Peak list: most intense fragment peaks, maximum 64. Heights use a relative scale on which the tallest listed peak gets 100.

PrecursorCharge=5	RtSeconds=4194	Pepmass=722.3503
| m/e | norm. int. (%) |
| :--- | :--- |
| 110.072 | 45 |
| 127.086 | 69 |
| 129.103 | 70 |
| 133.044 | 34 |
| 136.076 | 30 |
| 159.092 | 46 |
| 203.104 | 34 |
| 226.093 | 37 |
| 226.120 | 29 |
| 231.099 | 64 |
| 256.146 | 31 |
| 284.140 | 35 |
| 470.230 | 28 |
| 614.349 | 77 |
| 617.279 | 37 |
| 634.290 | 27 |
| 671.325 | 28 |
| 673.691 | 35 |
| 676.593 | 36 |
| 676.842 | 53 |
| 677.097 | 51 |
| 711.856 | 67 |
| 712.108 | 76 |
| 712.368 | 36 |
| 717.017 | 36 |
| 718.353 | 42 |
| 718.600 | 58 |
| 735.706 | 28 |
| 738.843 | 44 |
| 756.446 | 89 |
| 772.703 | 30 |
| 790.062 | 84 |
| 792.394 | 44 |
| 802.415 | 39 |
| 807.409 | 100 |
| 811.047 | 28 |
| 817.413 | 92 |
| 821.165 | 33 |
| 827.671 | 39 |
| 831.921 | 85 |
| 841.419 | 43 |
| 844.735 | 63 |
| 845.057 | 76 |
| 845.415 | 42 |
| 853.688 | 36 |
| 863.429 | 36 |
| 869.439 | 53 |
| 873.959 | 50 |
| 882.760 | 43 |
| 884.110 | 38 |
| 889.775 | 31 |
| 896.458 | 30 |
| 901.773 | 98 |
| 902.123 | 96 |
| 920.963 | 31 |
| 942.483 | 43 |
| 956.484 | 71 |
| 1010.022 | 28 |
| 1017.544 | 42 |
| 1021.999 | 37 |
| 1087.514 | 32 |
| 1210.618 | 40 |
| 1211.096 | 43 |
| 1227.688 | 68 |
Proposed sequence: TESGLEC[Carbamidomethyl]QPWGSQEPHSHGYIPLNFPEKNLR (confidence 0.90)
Formula: C159H235N45O50S
Matched intensity: 27%
Bond coverage: 8 of 30
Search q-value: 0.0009
Protein match: Plasminogen (LOC110087374, A0ABM5FZ67)
Position in protein: 200-230
Order not fixed by the main ion series: T1-E2, S3-E6, C7-P9, G11-E14, P15-I21, P22-L23, N24-F25, P26-R31
Peaks accounted for:
  756.446 y6
  1017.544 y8
  1227.688 y10
  614.349 y10++
  1010.022 y17++
  673.691 y17+++
  1210.618 y21++
  807.409 y21+++
  869.439 y22+++
  231.099 b2
  617.279 b6
  470.230 b5-H2O
  203.104 a2
  110.072 immonium H
  133.044 immonium C(cam)
  136.076 immonium Y
  159.092 immonium W

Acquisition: Species in the dataset: Anolis carolinensis and Pogona vitticeps. The study tests whether genes linked to claws (hair keratin homologs and epidermal differentiation complex genes EDYM1 and EDCCs) are expressed as proteins in lizard claws. Claws or claw-bearing toes and skin of the green anole and bearded dragon were compared by shotgun proteomics. The sample: material: back skin. For digestion, trypsin was used. Instrument: Orbitrap Exploris 480, HCD.